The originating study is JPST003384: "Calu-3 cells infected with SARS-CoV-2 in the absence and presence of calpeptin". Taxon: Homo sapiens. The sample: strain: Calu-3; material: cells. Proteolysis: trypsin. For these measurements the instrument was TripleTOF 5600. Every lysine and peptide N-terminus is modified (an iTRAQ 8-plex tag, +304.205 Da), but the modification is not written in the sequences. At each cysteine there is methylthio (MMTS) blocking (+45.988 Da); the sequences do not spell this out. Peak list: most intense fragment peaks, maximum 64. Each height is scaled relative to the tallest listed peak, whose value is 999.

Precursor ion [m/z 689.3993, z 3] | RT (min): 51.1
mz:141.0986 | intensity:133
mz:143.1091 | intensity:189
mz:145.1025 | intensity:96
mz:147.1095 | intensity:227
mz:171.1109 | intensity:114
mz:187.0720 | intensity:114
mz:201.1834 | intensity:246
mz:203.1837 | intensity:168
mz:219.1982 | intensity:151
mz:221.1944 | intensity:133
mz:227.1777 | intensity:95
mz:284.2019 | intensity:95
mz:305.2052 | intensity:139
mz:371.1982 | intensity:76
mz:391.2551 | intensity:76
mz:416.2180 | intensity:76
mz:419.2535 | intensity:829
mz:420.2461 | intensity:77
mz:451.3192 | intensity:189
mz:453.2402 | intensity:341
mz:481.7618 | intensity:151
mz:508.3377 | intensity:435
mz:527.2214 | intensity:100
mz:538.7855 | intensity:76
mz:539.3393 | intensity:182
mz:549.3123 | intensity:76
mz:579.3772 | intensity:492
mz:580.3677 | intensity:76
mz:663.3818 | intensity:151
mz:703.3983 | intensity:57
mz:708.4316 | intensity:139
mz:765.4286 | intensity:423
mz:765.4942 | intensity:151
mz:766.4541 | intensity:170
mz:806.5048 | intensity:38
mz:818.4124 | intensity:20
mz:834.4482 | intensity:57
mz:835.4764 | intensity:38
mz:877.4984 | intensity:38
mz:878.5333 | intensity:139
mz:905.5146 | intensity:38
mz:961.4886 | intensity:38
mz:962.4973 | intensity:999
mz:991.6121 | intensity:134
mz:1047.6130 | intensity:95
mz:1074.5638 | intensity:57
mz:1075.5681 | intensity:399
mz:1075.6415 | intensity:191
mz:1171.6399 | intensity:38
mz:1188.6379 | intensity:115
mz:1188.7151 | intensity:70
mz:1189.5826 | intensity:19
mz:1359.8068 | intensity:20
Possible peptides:
1. NPFGNAGLLLGEAGK	very strong
Mass error: -1.0 ppm; Explained intensity: 54%; Bond coverage: 11 of 14; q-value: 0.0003; Protein: Very long-chain specific acyl-CoA dehydrogenase, mitochondrial (ACADVL, P49748); Position in protein: 493-507
Explained peaks:
451.3192 → y1
508.3377 → y2
579.3772 → y3
708.4316 → y4
765.4286 → y5
878.5333 → y6
991.6121 → y7
419.2535 → b1
663.3818 → b3
834.4482 → b5
962.4973 → b7
1075.5681 → b8
1171.6399 → b9-17
391.2551 → a1
187.0720 → GE internal
227.1777 → LL internal